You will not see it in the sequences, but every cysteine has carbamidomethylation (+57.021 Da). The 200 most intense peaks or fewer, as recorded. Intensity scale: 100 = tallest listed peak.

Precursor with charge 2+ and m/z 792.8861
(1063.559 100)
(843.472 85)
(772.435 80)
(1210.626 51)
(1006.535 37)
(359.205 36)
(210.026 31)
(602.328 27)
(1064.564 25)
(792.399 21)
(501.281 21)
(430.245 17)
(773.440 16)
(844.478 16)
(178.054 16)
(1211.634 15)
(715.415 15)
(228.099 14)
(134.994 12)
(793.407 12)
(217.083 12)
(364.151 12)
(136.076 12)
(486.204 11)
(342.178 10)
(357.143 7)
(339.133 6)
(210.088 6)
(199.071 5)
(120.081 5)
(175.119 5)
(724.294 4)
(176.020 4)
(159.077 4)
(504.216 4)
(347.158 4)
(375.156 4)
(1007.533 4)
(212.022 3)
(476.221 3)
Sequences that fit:
  GTSEFGYAGLTAAPSR, 99%
Elemental formula: C69H105N19O24; Error: -0.2 ppm; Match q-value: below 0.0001; Neutral mass: 1583.758 Da; Residues the ladder does not order: G1-T2, S3-E4, P14-S15
Peak identities:
immonium F	120.081
immonium Y	136.076
b2	159.077
y1	175.119
int SE-H2O	199.071
int SE	217.083
b3-H2O	228.099
y3-NH3	342.178
a4	347.158
b4-H2O	357.143
y3	359.205
int SEF	364.151
b4	375.156
y4	430.245
y5	501.281
b5-H2O	504.216
y6	602.328
y7	715.415
b7-H2O	724.294
y8	772.435
y8 isotope	773.440
y9	843.472
y9 isotope	844.478
y10	1006.535
y10 isotope	1007.533
y11	1063.559
y11 isotope	1064.564
y12	1210.626
y12 isotope	1211.634

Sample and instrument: Protease: trypsin. What were the spectra measured on? Q Exactive.